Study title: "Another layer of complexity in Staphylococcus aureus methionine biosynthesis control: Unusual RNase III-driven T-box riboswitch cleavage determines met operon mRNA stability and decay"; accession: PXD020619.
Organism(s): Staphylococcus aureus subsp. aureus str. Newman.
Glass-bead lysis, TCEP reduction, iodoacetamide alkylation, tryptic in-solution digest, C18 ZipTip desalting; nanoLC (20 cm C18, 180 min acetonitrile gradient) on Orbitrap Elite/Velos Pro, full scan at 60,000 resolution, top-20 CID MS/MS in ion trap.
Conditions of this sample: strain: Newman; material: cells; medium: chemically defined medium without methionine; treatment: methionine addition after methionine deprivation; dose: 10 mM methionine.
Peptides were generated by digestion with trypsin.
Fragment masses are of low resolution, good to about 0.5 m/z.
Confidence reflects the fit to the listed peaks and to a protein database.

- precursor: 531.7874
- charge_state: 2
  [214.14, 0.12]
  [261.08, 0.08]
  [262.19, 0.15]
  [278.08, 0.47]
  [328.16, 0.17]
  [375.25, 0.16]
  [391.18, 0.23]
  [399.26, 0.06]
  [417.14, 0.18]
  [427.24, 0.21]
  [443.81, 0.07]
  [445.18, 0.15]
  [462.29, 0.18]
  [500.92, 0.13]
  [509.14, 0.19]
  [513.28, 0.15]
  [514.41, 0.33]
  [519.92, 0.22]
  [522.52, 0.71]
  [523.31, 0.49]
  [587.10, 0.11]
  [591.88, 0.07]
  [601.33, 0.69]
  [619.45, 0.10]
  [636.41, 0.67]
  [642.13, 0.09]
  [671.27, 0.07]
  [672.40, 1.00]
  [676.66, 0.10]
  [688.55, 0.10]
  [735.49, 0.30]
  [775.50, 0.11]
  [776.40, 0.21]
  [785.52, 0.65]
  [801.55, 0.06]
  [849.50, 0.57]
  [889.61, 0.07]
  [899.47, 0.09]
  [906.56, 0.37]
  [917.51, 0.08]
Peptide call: [Carbamidomethyl]-VGNVNFISR
Conf.: moderate
Alternatives: nothing close
Labelled peaks: 214.14: b2, 262.19: y2, 328.16: b3, 375.25: y3, 399.26: a4, 427.24: b4, 513.28: a5, 619.45: y5-NH3, 636.41: y5, 671.27: b6-NH3, 735.49: y6, 801.55: b7, 849.50: y7, 889.61: y8-NH3, 906.56: y8